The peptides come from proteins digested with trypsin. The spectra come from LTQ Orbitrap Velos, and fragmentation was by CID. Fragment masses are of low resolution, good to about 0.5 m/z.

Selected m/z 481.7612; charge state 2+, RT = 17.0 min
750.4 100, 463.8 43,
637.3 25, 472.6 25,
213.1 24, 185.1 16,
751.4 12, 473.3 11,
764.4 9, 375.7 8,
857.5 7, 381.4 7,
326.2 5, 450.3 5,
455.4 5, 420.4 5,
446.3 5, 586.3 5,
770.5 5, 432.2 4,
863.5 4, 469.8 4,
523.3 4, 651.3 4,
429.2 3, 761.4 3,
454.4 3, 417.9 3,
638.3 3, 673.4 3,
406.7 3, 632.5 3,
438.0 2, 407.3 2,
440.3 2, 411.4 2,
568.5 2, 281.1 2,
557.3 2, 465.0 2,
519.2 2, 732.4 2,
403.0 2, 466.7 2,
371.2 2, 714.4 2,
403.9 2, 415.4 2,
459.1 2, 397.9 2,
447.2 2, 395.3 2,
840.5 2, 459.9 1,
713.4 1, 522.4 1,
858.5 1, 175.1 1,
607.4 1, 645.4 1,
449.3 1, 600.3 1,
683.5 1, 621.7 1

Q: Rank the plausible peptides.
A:
- VLLNKDSSS 99%

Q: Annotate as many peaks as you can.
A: y5 at 523.3; y6 +N at 637.3; y7 +L at 750.4; y7²⁺ at 375.7; y8 +L at 863.5; y8²⁺ at 432.2; b2 +VL at 213.1; b3 +L at 326.2; b4 +N at 440.3; b5 +K at 568.5; b7 +DS at 770.5; b8 +S at 857.5; a2 at 185.1; precursor-H2O²⁺ at 472.6; y6 13C at 638.3; y7 13C at 751.4; b8 13C at 858.5

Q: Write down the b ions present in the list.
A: b2, b3, b4, b5, b7 and b8.

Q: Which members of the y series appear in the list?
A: y5, y6, y7 and y8.

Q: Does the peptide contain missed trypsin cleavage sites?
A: 1 (after K5).

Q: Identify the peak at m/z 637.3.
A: m/z 637.3: y6, the last 6 residues (NKDSSS), charge 1+.